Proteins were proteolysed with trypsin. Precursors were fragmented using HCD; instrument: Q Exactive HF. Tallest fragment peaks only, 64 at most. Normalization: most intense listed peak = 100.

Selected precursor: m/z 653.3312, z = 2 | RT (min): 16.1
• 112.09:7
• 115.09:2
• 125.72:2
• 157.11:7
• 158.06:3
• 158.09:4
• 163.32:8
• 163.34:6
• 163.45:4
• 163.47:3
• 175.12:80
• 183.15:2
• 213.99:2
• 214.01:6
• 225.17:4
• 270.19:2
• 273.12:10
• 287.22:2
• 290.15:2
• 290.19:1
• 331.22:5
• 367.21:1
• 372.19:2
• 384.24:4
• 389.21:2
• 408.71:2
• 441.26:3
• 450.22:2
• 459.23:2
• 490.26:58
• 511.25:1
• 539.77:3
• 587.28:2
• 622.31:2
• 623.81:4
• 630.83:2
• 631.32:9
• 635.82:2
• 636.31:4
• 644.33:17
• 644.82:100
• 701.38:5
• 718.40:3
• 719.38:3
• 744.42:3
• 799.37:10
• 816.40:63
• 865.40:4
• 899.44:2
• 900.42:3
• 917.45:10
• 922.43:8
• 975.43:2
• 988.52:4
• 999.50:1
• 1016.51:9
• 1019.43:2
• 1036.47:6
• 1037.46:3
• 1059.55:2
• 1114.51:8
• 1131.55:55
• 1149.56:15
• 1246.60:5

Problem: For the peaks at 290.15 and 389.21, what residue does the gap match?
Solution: Gap 99.06: valine (V), residue mass 99.07.

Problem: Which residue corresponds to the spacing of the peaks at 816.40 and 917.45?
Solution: A difference of 101.05 is observed; it matches threonine (T), residue mass 101.05.

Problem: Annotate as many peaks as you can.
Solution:
- imm R-NH3, 112.09
- y1-H2O, 157.11
- y1-NH3, 158.09
- y1, 175.12
- b2, 270.19
- y2-NH3, 273.12
- y2, 290.15
- b3-NH3, 367.21
- y3-NH3, 372.19
- b3, 384.24
- y3, 389.21
- b7^2, 408.71
- b4, 441.26
- b8-H2O^2, 450.22
- b8^2, 459.23
- y4, 490.26
- y5-H2O, 587.28
- precursor-H2O^2, 644.33
- precursor-NH3^2, 644.82
- b6, 701.38
- b7-NH3, 799.37
- b7, 816.40
- y7, 865.40
- b8-H2O, 899.44
- b8-NH3, 900.42
- b8, 917.45
- y8, 922.43
- a9, 988.52
- b9-NH3, 999.50
- b9, 1016.51
- y9-NH3, 1019.43
- y9, 1036.47
- b10-NH3, 1114.51
- b10, 1131.55
- y10, 1149.56

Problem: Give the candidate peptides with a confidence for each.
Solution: RLNGPYDTVDR
Conf.: 0.99
Other possibilities: nothing close

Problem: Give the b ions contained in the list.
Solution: b2, b3, b4, b6, b7, b8, b9 and b10.

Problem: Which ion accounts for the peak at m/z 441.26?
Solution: m/z 441.26 is b4: the first 4 residues (RLNG), charge 1+.

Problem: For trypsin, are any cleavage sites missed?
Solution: Yes, 1; the enzyme did not cut after R1.